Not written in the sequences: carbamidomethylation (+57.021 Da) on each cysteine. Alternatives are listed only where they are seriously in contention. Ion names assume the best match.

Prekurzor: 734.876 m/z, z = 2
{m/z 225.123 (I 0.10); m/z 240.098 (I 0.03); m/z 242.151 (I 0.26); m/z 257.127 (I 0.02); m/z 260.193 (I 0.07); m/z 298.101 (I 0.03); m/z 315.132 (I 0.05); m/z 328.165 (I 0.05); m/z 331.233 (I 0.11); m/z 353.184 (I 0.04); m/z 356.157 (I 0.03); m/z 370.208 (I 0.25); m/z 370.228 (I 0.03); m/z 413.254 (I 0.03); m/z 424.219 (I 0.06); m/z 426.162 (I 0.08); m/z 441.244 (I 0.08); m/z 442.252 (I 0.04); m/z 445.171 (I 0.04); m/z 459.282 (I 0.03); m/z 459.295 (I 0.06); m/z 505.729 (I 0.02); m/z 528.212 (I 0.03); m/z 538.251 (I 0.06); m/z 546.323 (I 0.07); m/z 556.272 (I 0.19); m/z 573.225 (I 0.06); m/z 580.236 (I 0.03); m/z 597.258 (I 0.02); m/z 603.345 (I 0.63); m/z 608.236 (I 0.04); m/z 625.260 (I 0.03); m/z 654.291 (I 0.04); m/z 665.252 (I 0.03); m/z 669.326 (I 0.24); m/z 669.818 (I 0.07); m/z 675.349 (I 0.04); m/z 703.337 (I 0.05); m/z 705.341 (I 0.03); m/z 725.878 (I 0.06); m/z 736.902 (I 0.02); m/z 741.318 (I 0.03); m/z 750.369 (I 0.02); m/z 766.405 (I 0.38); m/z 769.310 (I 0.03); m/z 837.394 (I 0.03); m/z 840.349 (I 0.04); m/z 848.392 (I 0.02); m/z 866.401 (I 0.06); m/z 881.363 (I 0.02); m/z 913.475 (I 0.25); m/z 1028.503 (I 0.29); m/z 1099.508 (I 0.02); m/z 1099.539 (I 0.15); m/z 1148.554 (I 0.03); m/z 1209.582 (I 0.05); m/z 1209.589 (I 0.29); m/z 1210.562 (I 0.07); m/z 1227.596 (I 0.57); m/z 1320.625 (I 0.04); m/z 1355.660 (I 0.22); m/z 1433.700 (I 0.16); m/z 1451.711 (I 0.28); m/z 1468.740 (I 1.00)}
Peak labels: {"b2-NH3+": 225.123, "b2+": 242.151, "y2+": 260.193, "y3+": 331.233, "b3-NH3+": 353.184, "b3+": 370.208, "b4-NH3+": 424.219, "int DFY": 426.162, "b4+": 441.244, "y4+": 459.295, "y5+": 546.323, "b5+": 556.272, "y6+": 603.345, "y12-H2O++": 669.326, "y12-NH3++": 669.818, "a6+": 675.349, "b6+": 703.337, "y7+": 766.405, "b7-H2O+": 848.392, "b7+": 866.401, "y8+": 913.475, "y9+": 1028.503, "y10+": 1099.539, "y11-H2O+": 1209.589, "y11-NH3+": 1210.562, "y11+": 1227.596, "y12+": 1355.660, "prec+": 1468.740}
Candidates, best first: {"LQQADFYGSQALK": "99%"}
PTMs: none; Calculated mass: 1467.7358 Da; Share of listed intensity explained: 78%; Bond coverage: 11 of 12; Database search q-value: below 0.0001; From protein: Mucin-associated surface protein (MASP) (Amuc_0866, B2UQG4); Position in protein: 137-149; Protein's organism: Akkermansia muciniphila; Residues whose order the peaks leave open: L12-K13

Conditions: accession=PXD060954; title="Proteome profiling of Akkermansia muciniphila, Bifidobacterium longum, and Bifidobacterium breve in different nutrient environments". The biological source of the sample is Akkermansia muciniphila ATCC BAA-835. The study asks how glycans shape growth and protein expression of Akkermansia muciniphila, Bifidobacterium breve and Bifidobacterium longum in monoculture and pairwise co-culture. Cultures were grown anaerobically for 24 h in BHI base medium alone or with glucose + N-acetylglucosamine, mucin or arabinoxylan, with three biological replicates each, and analysed by label-free proteomics. Sample details: strain: ATCC BAA-835; treatment: monoculture; medium: BHI base medium; material: cell pellet; time: 24 h. The proteins were cleaved with trypsin. Instrument = timsTOF Pro.